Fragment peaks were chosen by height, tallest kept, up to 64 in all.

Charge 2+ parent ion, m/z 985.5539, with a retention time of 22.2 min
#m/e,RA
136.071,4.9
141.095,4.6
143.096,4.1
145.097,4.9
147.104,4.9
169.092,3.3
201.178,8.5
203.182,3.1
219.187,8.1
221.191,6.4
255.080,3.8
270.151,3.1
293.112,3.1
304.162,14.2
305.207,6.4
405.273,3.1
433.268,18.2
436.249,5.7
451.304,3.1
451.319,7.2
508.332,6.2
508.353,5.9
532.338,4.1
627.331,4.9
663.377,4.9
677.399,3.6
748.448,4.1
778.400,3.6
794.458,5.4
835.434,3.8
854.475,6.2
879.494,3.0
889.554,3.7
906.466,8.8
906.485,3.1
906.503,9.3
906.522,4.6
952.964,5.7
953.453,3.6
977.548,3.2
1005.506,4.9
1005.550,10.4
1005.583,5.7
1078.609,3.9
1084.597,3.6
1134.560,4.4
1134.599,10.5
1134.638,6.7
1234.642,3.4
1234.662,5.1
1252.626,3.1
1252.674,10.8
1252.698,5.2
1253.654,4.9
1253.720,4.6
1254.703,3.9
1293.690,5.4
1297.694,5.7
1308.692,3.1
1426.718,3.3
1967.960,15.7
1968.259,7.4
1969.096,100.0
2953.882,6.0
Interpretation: [iTRAQ8plex]-QVFDLGEEAPEK[iTRAQ8plex] [high]
Mods: an iTRAQ 8-plex tag on the N-terminus and an iTRAQ 8-plex tag on K12
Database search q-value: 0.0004
Source protein: Diacylglycerol kinase (Ahy_A08g039720, A0A445BX33)
Residues: 68-79
Measured neutral mass: 1969.093 Da
Fragment matches:
405.273: a1
433.268: b1
451.319: y1
532.338: b2
748.448: y4

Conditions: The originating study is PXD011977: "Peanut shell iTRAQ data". The analysed material came from Arachis hypogaea. Cleaved with trypsin. Spectrometer: TripleTOF 5600.